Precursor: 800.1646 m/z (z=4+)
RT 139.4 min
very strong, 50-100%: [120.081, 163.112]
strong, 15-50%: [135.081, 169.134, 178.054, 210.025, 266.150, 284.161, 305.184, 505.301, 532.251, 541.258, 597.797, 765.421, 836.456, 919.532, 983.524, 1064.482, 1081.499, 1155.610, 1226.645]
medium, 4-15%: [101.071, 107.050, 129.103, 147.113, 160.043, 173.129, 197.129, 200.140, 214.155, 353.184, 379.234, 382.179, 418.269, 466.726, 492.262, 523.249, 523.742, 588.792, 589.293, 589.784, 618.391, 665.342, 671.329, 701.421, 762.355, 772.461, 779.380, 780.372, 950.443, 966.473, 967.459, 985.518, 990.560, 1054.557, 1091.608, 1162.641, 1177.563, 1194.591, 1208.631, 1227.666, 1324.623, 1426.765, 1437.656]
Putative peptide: QLAHQSNSTNIFFSPVSIATAFAM[Oxidation]LSLGTK
Probability: 99%
Could also be: nothing close
PTMs: oxidation on M24
Molecular formula: C143H225N37O44S
Error: +2.1 ppm
Intensity explained: 69%
Cleavages seen: 18 of 29
Source protein: Alpha-1-antitrypsin (SERPINA1, P01009)
Residues: 64-93
Protein's organism: Homo sapiens
Observed mass: 3196.629 Da
Stretches of unproven order: Q1-S6, S8-T9, F13-V16, S17-I18, G28-T29
Fragment annotation: 101.071 = a1 | 120.081 = Imm-F | 129.103 = y1-H2O | 147.113 = y1 | 169.134 = PV-CO internal | 197.129 = PV internal | 214.155 = a2 | 266.150 = SPV-H2O internal | 284.161 = SPV internal | 305.184 = y3 | 382.179 = FFS internal | 418.269 = y4 | 492.262 = y9++ | 505.301 = y5 | 532.251 = b10-H2O++ | 541.258 = b10++ | 588.792 = b11-H2O++ | 589.293 = b11-NH3++ | 597.797 = b11++ | 618.391 = y6 | 665.342 = b6 | 671.329 = b12++ | 701.421 = y7-CH4SO | 762.355 = b7-NH3 | 765.421 = y7 | 772.461 = y8-CH4SO | 779.380 = b7 | 836.456 = y8 | 919.532 = y9-CH4SO | 950.443 = b9-NH3 | 967.459 = b9 | 983.524 = y9 | 990.560 = y10-CH4SO | 1054.557 = y10 | 1064.482 = b10-NH3 | 1081.499 = b10 | 1091.608 = y11-CH4SO | 1155.610 = y11 | 1177.563 = b11-NH3 | 1194.591 = b11 | 1208.631 = y12-H2O | 1226.645 = y12 | 1324.623 = b12-NH3 | 1426.765 = y14

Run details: The sample under study is from Homo sapiens. Sample details: strain: Huh7.5; material: hepatoma cells; treatment: transfected with eYFP-ATZ; extract: GFP-Trap pull-down of eYFP-ATZ. Cleavage enzyme: trypsin. Acquired with HCD fragmentation.